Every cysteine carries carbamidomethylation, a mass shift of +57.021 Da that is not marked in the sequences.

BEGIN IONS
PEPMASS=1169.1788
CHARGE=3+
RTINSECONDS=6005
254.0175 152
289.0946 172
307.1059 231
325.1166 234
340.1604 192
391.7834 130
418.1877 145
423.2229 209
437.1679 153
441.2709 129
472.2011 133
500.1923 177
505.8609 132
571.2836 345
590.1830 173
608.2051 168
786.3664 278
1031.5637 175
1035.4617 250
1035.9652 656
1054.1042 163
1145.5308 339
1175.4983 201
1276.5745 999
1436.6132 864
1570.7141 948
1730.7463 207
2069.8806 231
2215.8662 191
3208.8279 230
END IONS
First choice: RVEADGMWSLMCPNQCPGLQDCYGEKFEK
Estimated confidence: high, 90%
Modified residues: only the fixed ones
Chemical formula: C148H225N41O48S5
Intensity explained: 60%
Backbone bonds with an ion: 8 of 28
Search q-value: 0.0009
Source protein: Ribonucleoside-diphosphate reductase (NEMVEDRAFT_v1g158066, A7RFW8)
Residues: 351-379
Protein's organism: Nematostella vectensis
Observed mass: 3504.515 Da
Order taken from the database: R1-D5, G6-L10, P13-Q15, P17-Q20, D21-K26, F27-K29
Identified fragments:
ion	m/z
y3+	423.22
y9+	1175.50
y13+	1570.71
y14+	1730.75
y17+	2069.88
y17++	1035.46
b5+	571.28
b10+	1145.53
b11+	1276.57
b12+	1436.61
int QC	289.09
int PNQ	340.16
int CPNQ	500.19

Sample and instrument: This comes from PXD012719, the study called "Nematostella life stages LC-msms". The sample was obtained from Nematostella vectensis. The enzyme used for digestion was trypsin. Precursors were fragmented using HCD; instrument: Q Exactive.